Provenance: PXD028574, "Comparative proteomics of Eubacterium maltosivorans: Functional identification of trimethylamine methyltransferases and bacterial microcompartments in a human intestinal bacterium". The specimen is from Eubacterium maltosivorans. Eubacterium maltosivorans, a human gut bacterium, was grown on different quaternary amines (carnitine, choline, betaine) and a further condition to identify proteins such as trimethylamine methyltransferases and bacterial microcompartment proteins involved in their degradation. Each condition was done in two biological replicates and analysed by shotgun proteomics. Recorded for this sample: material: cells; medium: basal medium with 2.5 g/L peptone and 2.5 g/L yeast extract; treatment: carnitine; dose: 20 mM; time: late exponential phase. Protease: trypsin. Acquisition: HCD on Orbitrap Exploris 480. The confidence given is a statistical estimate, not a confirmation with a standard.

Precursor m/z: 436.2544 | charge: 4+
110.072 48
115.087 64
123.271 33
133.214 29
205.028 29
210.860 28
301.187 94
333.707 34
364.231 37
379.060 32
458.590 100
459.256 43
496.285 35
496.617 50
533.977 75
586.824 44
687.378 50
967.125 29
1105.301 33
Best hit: AALLHIKETEHVVPGK (prob. 90%)
Mods: none; Mass error: -0.1 ppm; Bonds covered: 4 of 15; Source protein: Propanediol dehydratase medium subunit PduD (pduD, A0A4P9C8G2); Location: 198-213; Order not shown by the fragments: H5-V13, P14-K16
Annotated peaks: [(301.187, "y3"), (687.378, "y12++"), (458.590, "y12+++"), (496.285, "y13+++"), (533.977, "y14+++"), (115.087, "a2"), (110.072, "immonium H"), (496.617, "y13+++ iso1")]